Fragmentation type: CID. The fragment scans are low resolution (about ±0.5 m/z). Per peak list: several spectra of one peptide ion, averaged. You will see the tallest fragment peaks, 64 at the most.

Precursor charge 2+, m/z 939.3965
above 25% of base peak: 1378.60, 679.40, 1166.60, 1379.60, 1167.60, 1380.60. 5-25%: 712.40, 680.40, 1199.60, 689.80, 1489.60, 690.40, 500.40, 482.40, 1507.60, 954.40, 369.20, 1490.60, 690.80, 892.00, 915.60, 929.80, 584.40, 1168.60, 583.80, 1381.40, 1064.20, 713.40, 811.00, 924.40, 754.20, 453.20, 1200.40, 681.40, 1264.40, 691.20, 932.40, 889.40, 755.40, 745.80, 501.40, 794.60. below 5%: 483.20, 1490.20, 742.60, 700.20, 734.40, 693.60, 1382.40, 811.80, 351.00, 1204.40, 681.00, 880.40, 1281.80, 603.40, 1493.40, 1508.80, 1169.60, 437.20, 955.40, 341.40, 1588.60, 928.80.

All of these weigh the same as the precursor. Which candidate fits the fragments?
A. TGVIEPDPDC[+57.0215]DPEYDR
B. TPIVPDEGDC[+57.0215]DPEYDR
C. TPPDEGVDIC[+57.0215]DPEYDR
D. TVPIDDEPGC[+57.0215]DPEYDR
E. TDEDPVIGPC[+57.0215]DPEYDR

The peptide is TGVIEPDPDC[+57.0215]DPEYDR (A). A count of matched b and y ions gives 17 for A, 8 for B, 10 for C, 8 for D and 7 for E.

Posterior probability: 0.99
Marked peaks:
453.20,y3
482.40,b5-H2O
483.20,b5-H2O isotope
500.40,b5
501.40,b5 isotope
583.80,y9 2+
679.40,y5
680.40,y5 isotope
689.80,y11 2+
712.40,b7
713.40,b7 isotope
811.00,y13 2+
924.40,b9
954.40,y7
955.40,y7 isotope
1166.60,y9
1167.60,y9 isotope
1199.60,b11
1200.40,b11 isotope
1378.60,y11
1379.60,y11 isotope
1489.60,y12-H2O
1507.60,y12
1588.60,b14